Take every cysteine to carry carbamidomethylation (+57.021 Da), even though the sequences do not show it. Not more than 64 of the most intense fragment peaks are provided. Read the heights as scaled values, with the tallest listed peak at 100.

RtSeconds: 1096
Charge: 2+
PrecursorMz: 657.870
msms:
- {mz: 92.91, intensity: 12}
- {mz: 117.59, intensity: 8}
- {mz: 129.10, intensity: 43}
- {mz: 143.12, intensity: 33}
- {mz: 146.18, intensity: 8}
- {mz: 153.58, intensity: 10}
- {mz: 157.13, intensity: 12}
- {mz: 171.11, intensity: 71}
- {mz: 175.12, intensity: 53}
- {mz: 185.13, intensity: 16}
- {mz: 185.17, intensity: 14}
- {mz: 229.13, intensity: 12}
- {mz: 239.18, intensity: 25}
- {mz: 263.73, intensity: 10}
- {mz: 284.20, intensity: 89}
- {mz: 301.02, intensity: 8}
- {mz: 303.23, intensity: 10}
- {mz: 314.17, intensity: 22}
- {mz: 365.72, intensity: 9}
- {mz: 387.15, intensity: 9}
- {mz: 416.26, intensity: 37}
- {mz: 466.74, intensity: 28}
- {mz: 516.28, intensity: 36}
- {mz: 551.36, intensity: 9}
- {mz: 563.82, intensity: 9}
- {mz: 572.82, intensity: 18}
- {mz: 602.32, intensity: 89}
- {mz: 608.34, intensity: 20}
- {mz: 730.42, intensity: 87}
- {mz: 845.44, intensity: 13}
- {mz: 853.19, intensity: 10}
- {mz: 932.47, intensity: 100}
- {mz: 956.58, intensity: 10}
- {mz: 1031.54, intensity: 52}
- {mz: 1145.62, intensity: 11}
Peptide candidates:
* VAIVSDKPQTTR, confident
Elemental formula: C56H99N17O19; Calculated mass: 1313.7303 Da; Protein's organism: Nitrospira moscoviensis; Observed mass: 1313.725 Da; Residues whose order the peaks leave open: P8-T11
Fragment matches: 932.47 [y8], 284.20 [b3], 602.32 [y5], 730.42 [y6], 171.11 [b2], 175.12 [y1], 1031.54 [y9], 516.28 [y9 2+], 143.12 [a2], 466.74 [y8 2+], 608.34 [y11 2+], 572.82 [y10 2+], 185.13 [int(AI)], 845.44 [y7], 157.13 [int(AI-CO)], 365.72 [y6 2+]

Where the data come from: Sample from Nitrospira moscoviensis. Experimental condition: run type: fraction series; strain: M-1; genome: NZ_CP011801.1; material: cells; medium: NOB mineral salts medium with nitrite; setting: membrane bioreactor, steady state; extract: soluble protein fraction, high pH reversed-phase fractionated; fraction: high pH fraction 3. Protease for the digest: trypsin. Instrument: Q Exactive.